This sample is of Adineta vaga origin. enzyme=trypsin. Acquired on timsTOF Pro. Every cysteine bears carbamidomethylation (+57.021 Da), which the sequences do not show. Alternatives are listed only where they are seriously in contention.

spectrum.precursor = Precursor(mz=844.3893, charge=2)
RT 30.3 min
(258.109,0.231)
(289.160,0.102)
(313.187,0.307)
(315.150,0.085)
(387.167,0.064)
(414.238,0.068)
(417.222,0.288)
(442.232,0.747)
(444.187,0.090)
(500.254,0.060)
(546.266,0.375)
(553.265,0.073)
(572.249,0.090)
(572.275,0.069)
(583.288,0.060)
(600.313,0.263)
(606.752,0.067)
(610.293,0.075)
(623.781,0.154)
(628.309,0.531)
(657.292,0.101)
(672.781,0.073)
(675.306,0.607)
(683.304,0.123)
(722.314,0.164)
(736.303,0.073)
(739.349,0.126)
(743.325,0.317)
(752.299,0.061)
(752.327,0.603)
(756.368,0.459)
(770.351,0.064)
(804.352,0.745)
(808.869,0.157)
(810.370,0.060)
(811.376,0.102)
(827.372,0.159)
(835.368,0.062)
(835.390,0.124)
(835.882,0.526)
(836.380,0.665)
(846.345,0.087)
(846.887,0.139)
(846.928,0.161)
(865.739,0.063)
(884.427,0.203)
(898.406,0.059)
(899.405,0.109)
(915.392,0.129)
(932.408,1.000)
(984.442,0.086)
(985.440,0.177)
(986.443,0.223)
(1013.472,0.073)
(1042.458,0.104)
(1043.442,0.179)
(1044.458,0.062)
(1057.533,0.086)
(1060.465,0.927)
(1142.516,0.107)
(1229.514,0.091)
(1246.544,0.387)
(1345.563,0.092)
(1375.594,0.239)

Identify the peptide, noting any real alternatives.
ALQEWQQEQ[Deamidated]EQNR - almost certain

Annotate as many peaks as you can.
int. QE (258.109), y2 (289.160), b3 (313.187), a4 (414.238), y3 (417.222), b4 (442.232), int. QEW (444.187), y4 (546.266), int. QEWQ (572.249), a5 (600.313), b5-H2O (610.293), y9^2 (623.781), b5 (628.309), y5-H2O (657.292), y5 (675.306), b6-NH3 (739.349), y11-H2O^2 (743.325), y11^2 (752.327), b6 (756.368), y6 (804.352), y12^2 (808.869), parent-H2O^2 (835.390), parent-NH3^2 (835.882), parent-NH3^2 13C (836.380), b7 (884.427), y7 (932.408), b8 (1013.472), y8-H2O (1042.458), y8-NH3 (1043.442), y8 (1060.465), b9 (1142.516), y9-NH3 (1229.514), y9 (1246.544), y10 (1375.594)

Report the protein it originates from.
Protein-lysine N-methyltransferase EDS130_LOCUS21422 (EDS130_LOCUS21422, A0A815TGU5, Adineta ricciae), residues 19 to 31; it is shared, with other genes numbering 1.

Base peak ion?
The annotation at m/z 932.408 is y7, which stands for the last 7 residues (QEQEQNR), charge 1+.